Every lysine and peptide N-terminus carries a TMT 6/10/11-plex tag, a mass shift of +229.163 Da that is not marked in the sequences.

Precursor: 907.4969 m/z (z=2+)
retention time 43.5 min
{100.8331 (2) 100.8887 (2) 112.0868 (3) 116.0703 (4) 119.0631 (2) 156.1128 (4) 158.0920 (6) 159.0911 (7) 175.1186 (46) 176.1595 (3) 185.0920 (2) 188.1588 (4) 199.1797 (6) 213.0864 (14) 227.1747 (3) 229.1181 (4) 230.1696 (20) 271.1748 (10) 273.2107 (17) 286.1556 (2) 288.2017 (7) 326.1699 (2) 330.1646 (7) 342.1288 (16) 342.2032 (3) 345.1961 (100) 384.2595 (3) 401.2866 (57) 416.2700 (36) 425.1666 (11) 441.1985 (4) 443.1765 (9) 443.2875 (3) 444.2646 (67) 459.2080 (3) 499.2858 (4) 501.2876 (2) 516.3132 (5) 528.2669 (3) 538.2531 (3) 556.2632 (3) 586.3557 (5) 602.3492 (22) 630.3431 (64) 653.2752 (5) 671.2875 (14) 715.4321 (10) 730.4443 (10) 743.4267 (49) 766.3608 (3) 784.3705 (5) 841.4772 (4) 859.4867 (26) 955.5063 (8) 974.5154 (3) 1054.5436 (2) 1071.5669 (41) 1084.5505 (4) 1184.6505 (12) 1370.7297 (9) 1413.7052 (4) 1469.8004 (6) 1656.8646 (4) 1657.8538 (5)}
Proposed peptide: DVWLPDETLDLIR
Certainty: fairly confident
Precursor error: -1.8 ppm; Share of listed intensity explained: 89%; Bonds covered: 11 of 12; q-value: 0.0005; Precursor neutral mass: 1812.979 Da
Fragment annotation:
Imm-R-NH3: 112.09
y1-NH3: 158.09
Imm-W: 159.09
y1: 175.12
int(PD-CO): 185.09
int(LI-CO): 199.18
int(PD): 213.09
int(LI): 227.17
int(LD): 229.12
tag ion: 230.17
y2-NH3: 271.17
int(VW): 286.16
y2: 288.20
int(LPD): 326.17
int(TLD): 330.16
int(PDE): 342.13
int(LDL): 342.20
b1: 345.20
y3-NH3: 384.26
y3: 401.29
a2: 416.27
int(PDET): 443.18
b2: 444.26
int(DETL): 459.21
y4-NH3: 499.29
y4: 516.31
int(PDETL): 556.26
a3: 602.35
b3: 630.34
int(PDETLD): 671.29
a4: 715.43
y6: 730.44
b4: 743.43
y7-H2O: 841.48
y7: 859.49
b6: 955.51
y8: 974.52
y9-NH3: 1054.54
y9: 1071.57
b7: 1084.55
y10: 1184.65
y11: 1370.73
b10: 1413.71
y12: 1469.80

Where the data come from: Proteins were digested with trypsin. Method used for fragmentation: HCD.